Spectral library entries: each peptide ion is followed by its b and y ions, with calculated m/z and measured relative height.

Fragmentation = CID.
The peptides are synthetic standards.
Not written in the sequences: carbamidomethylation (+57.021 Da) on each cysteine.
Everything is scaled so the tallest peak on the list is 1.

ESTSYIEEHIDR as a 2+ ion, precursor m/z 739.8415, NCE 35
    798.37 (1.000) y6
    911.46 (0.970) y7
    669.33 (0.740) y5
    540.29 (0.470) y4
    631.80 (0.380) y10++
    1074.52 (0.320) y8
    581.28 (0.230) y9++
    675.32 (0.210) y11++
    1161.55 (0.180) y9
    403.23 (0.140) y3
    537.76 (0.140) y8++
    1304.56 (0.110) b11
    290.15 (0.100) y2
    1076.45 (0.100) b9
    1189.54 (0.100) b10
    456.23 (0.040) y7++
    568.22 (0.040) b5
    1262.60 (0.040) y10
    652.79 (0.030) b11++
    681.31 (0.030) b6
    810.35 (0.020) b7
    939.39 (0.020) b8

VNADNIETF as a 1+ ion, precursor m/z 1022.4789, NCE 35
    857.40 (1.000) b8
    627.31 (0.920) b6
    756.35 (0.910) b7
    738.33 (0.350) y6
    809.37 (0.180) y7
    514.23 (0.120) b5
    623.30 (0.060) y5
    923.41 (0.050) y8
    396.18 (0.030) y3
    400.18 (0.030) b4
    509.26 (0.030) y4

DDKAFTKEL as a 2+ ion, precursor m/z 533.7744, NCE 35
    476.26 (1.000) y8++
    708.39 (0.540) y6
    418.75 (0.490) y7++
    468.23 (0.480) b8++
    637.36 (0.440) y5
    806.40 (0.380) b7
    430.19 (0.290) b4
    577.26 (0.250) b5
    490.29 (0.200) y4
    678.31 (0.140) b6
    389.24 (0.120) y3
    359.16 (0.100) b3
    231.06 (0.050) b2
    836.49 (0.050) y7
    261.14 (0.040) y2
    935.45 (0.040) b8
    403.71 (0.020) b7++

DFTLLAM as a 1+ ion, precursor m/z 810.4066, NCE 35
    661.36 (1.000) b6
    590.32 (0.490) b5
    477.23 (0.110) b4
    548.31 (0.060) y5
    364.15 (0.030) b3
    447.26 (0.020) y4

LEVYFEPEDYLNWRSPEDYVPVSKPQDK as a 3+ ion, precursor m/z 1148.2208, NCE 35
    1331.64 (1.000) y22++
    1469.70 (0.360) y24++
    1396.16 (0.290) y23++
    898.50 (0.250) y8
    1551.23 (0.200) y25++
    1161.08 (0.140) y19++
    1600.76 (0.090) y26++
    1160.63 (0.080) y10
    1023.01 (0.070) y17++
    781.38 (0.060) b6
    872.95 (0.060) y15++
    1218.60 (0.050) y20++
    1273.08 (0.050) b20++
    487.25 (0.040) y4
    1398.65 (0.040) b11
    652.33 (0.030) b5
    965.99 (0.030) y16++
    997.57 (0.030) y9
    1079.55 (0.030) y18++
    1122.50 (0.030) b9
    505.27 (0.020) b4
    702.38 (0.020) y6
    751.38 (0.020) y13++
    1223.55 (0.020) b19++
    1275.66 (0.020) y11
    1283.12 (0.020) y21++
    1478.71 (0.020) b24++
    1648.77 (0.020) b27++
    342.20 (0.010) b3
    449.75 (0.010) y8++
    971.45 (0.010) b15++
    1084.50 (0.010) b17++
    1591.26 (0.010) b26++

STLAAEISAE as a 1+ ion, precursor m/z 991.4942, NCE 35
    844.44 (1.000) b9
    686.37 (0.688) b7
    773.40 (0.500) b8
    573.29 (0.266) b6
    803.41 (0.109) y8
    548.26 (0.078) y5
    690.33 (0.062) y7
    619.29 (0.047) y6
    444.25 (0.031) b5
    373.21 (0.016) b4
    419.21 (0.016) y4

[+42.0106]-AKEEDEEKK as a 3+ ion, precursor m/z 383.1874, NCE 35
    372.66 (1.000) b6++
    371.19 (0.910) b3
    517.75 (0.740) y8++
    453.71 (0.720) y7++
    324.66 (0.520) y5++
    615.26 (0.390) b5
    437.18 (0.300) b7++
    267.15 (0.260) y4++
    275.21 (0.260) y2
    500.24 (0.240) b4
    404.25 (0.220) y3
    147.11 (0.190) y1
    501.22 (0.170) b8++
    242.15 (0.130) b2
    533.29 (0.120) y4
    308.13 (0.090) b5++
    389.18 (0.090) y6++
    138.11 (0.080) y2++
    202.63 (0.070) y3++
    873.35 (0.050) b7
    648.32 (0.040) y5
    744.30 (0.040) b6
    777.36 (0.030) y6
    250.62 (0.020) b4++
    906.41 (0.010) y7

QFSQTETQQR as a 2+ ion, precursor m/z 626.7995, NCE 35
    532.28 (1.000) y4
    762.37 (0.800) y6
    661.33 (0.660) y5
    977.46 (0.580) y8
    431.24 (0.350) y3
    303.18 (0.310) y2
    489.24 (0.240) y8++
    592.27 (0.190) b5
    276.13 (0.170) b2
    445.72 (0.140) y7++
    890.43 (0.140) y7
    562.77 (0.110) y9++
    363.17 (0.090) b3
    491.22 (0.080) b4
    822.36 (0.080) b7
    721.32 (0.060) b6
    950.42 (0.050) b8
    1078.48 (0.040) b9
    1124.53 (0.020) y9
    381.69 (0.010) y6++

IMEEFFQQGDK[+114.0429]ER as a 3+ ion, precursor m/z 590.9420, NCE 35
    763.85 (1.000) y11++
    829.37 (0.150) y12++
    699.33 (0.120) y10++
    634.80 (0.110) y9++
    561.27 (0.080) y8++
    245.13 (0.060) b2
    718.35 (0.060) y5
    487.74 (0.030) y7++
    503.22 (0.030) b4
    546.30 (0.030) y3
    650.29 (0.030) b5
    359.68 (0.020) y5++
    374.17 (0.020) b3
    423.71 (0.020) y6++
    661.33 (0.020) y4
    846.41 (0.020) y6
    797.35 (0.010) b6